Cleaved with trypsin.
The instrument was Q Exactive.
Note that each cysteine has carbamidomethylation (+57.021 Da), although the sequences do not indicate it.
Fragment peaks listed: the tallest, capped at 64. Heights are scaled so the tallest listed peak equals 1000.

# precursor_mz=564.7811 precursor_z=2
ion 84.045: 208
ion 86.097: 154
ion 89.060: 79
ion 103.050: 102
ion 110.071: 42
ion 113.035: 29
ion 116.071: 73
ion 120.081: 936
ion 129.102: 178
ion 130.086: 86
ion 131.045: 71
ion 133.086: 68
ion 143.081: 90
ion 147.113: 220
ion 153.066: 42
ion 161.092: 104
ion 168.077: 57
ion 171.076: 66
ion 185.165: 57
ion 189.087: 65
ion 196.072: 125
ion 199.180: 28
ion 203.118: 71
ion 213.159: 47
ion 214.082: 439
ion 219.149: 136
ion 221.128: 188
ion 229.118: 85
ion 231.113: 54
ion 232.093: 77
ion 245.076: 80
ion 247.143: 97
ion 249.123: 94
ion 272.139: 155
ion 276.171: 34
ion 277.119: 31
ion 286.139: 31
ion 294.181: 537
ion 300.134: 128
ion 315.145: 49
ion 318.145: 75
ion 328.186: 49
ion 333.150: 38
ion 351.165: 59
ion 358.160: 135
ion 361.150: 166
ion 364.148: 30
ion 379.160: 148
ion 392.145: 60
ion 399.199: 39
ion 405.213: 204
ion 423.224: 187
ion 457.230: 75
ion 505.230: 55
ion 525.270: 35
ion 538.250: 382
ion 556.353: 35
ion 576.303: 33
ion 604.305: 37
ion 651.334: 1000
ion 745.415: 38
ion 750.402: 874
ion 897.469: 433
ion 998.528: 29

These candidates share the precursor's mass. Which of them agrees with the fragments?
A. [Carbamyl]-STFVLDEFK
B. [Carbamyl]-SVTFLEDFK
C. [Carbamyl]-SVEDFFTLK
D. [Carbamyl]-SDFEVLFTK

The answer is A.

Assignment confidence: high, 90%
Identified fragments: 84.045 (Imm-E-H2O) | 86.097 (Imm-L/I) | 103.050 (a1) | 120.081 (Imm-F) | 129.102 (y1-H2O) | 130.086 (y1-NH3) | 131.045 (b1) | 147.113 (y1) | 185.165 (internal VL-CO) | 213.159 (internal VL) | 214.082 (b2-H2O) | 219.149 (internal FV-CO) | 221.128 (internal TF-CO) | 229.118 (internal LD) | 231.113 (internal TF-H2O) | 232.093 (b2) | 245.076 (internal DE) | 247.143 (internal FV) | 249.123 (internal TF) | 276.171 (y2-H2O) | 277.119 (internal EF) | 294.181 (y2) | 328.186 (internal VLD) | 351.165 (a3) | 358.160 (internal LDE) | 361.150 (b3-H2O) | 379.160 (b3) | 392.145 (internal DEF) | 405.213 (y3-H2O) | 423.224 (y3) | 457.230 (internal VLDE) | 505.230 (internal LDEF) | 538.250 (y4) | 651.334 (y5) | 750.402 (y6) | 897.469 (y7) | 998.528 (y8)